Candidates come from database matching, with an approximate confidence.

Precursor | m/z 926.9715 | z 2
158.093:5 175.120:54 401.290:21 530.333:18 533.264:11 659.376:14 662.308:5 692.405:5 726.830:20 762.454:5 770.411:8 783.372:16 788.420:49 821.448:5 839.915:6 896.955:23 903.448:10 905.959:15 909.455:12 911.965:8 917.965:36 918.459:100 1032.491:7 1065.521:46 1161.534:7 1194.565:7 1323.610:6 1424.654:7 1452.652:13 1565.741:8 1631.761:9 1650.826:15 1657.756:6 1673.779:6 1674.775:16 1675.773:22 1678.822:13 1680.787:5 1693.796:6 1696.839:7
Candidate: (tmtpro)-SSGREEDEEELLR - 99%
Elemental formula: C69[13C]7H126N20[15N]2O31 | Calculated monoisotopic mass: 1851.9135 Da | Mass error: +8.1 ppm | Backbone bonds with an ion: 9 of 12 | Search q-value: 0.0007 | Species: Mus musculus | Precursor neutral mass: 1851.928 Da | Residues whose order the peaks leave open: S1-R4
Peak labels:
175.120 y1
401.290 y3
530.333 y4
659.376 y5
788.420 y6
903.448 y7
1032.491 y8
1161.534 y9
692.405 b4
821.448 b5
1065.521 b7
533.264 b7²⁺
1194.565 b8
1323.610 b9
662.308 b9²⁺
1452.652 b10
726.830 b10²⁺
1565.741 b11
783.372 b11²⁺
1678.822 b12
839.915 b12²⁺
158.093 y1-NH3
770.411 y6-H2O
1424.654 a10
1650.826 a12
917.965 precursor-H2O²⁺
918.459 precursor-NH3²⁺

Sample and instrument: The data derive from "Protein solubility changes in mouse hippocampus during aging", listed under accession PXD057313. Sample from Mus musculus. Hippocampal tissue fractions run on short gels, in-gel trypsin digestion, TMT18-plex labelling, pooled, basic pH RP fractionation, nano C18 90 min gradient LC-MS/MS on Orbitrap Exploris 480, data-dependent HCD. Protein digestion was performed with trypsin. Run on Orbitrap Exploris 480, fragmented with HCD.